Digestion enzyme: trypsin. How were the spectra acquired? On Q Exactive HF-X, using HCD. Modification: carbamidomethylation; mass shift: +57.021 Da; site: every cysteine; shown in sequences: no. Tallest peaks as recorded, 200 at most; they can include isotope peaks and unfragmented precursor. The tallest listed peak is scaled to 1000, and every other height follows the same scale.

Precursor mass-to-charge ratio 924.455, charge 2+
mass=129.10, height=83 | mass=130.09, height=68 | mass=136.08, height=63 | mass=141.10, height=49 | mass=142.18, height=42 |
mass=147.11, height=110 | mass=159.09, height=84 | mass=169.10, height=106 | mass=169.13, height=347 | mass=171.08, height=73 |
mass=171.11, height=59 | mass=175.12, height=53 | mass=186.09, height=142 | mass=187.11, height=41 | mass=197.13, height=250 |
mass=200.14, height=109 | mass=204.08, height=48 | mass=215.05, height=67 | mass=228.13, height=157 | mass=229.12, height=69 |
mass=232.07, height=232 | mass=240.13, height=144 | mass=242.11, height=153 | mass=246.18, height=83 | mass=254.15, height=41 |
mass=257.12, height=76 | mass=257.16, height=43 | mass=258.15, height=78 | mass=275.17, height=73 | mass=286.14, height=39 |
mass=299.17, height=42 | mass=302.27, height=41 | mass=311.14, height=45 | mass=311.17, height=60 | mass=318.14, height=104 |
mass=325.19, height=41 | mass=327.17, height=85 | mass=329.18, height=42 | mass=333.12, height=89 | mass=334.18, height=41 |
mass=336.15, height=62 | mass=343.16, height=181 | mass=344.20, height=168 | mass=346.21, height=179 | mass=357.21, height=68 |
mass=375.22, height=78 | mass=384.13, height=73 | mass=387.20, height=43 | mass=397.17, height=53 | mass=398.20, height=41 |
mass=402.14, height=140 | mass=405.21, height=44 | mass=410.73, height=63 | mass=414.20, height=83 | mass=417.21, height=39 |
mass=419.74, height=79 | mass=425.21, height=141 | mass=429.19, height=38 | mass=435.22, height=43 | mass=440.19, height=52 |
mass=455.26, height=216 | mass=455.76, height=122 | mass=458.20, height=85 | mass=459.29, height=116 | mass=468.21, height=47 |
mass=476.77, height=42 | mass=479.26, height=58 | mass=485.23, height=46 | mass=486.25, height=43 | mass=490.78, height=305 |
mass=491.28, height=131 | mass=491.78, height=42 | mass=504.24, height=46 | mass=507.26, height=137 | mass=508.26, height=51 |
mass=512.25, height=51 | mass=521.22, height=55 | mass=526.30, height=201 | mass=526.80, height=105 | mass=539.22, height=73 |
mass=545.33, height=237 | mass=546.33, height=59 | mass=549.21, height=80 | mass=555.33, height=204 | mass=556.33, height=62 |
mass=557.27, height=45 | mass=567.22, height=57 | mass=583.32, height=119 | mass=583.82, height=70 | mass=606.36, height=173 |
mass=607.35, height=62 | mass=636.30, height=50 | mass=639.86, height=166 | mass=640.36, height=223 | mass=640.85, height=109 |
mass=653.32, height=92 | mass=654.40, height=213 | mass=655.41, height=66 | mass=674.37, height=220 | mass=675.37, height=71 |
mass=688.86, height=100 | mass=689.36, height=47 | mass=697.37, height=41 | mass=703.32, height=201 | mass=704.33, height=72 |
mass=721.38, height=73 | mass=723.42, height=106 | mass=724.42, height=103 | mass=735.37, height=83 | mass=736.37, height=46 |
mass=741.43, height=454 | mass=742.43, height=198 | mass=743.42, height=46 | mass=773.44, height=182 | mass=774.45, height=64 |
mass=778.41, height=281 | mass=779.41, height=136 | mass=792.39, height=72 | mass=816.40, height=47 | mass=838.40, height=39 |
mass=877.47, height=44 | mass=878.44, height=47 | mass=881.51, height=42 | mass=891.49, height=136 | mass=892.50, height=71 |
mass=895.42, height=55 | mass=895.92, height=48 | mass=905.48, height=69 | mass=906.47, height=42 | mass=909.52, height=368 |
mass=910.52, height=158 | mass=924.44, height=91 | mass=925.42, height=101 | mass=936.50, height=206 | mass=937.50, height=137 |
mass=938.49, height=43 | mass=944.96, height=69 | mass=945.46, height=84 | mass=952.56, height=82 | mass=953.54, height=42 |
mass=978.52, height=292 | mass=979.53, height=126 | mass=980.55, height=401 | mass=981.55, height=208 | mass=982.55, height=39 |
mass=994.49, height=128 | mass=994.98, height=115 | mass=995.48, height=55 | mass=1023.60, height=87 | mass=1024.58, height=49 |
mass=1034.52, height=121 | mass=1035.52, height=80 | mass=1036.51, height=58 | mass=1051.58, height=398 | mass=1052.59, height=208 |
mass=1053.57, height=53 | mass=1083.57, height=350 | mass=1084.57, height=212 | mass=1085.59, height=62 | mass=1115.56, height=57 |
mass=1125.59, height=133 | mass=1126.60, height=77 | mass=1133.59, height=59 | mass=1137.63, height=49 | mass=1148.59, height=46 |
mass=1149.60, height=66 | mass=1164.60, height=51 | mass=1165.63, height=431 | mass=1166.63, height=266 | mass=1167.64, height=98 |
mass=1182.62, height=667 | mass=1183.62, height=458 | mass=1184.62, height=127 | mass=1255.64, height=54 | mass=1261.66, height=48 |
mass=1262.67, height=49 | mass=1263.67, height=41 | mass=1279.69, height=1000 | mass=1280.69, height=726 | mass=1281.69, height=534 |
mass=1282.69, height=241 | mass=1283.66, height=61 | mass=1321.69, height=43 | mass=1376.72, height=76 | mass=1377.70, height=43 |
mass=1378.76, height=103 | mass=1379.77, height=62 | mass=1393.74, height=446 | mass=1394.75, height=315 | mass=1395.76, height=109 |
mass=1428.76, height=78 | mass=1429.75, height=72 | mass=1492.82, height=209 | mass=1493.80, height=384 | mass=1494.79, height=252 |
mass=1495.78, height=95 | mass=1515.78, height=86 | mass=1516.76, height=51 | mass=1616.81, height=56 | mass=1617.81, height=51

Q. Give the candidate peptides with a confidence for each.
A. ACTSFVGFSIGDFLAQK
Match confidence: 0.99
Other candidates: nothing close

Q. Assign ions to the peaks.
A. 129.10 [y1-H2O] | 130.09 [y1-NH3] | 147.11 [y1] | 204.08 [a2] | 232.07 [b2] | 257.16 [y2-H2O] | 258.15 [y2-NH3] | 275.17 [y2] | 286.14 [IGD internal] | 318.14 [TSF-H2O internal] | 329.18 [y3-NH3] | 333.12 [b3] | 334.18 [SFV internal] | 336.15 [TSF internal] | 346.21 [y3] | 402.14 [b4-H2O] | 405.21 [GFSI internal] | 435.22 [TSFV internal] | 459.29 [y4] | 549.21 [b5-H2O] | 567.22 [b5] | 606.36 [y5] | 721.38 [y6] | 778.41 [y7] | 779.41 [y7+i] | 891.49 [y8] | 892.50 [y8+i] | 978.52 [y9] | 979.53 [y9+i] | 1125.59 [y10] | 1126.60 [y10+i] | 1164.60 [y11-H2O] | 1182.62 [y11] | 1183.62 [y11+i] | 1184.62 [y11+2i] | 1428.76 [y13] | 1429.75 [y13+i] | 1515.78 [y14] | 1616.81 [y15] | 1617.81 [y15+i]
Looks chimeric with: RLGLDVSPAAANIDVPVFYVEGLEVK, 3+, precursor 924.51. Ions: 246.18 [y2] | 375.22 [y3] | 545.33 [y5] | 555.33 [b5] | 674.37 [y6] | 741.43 [b7] | 773.44 [y7] | 909.52 [b9] | 936.50 [y8] | 980.55 [b10] | 1051.58 [b11] | 1083.57 [y9] | 1165.63 [b12] | 1279.69 [y11] | 1378.76 [y12] | 1393.74 [b14]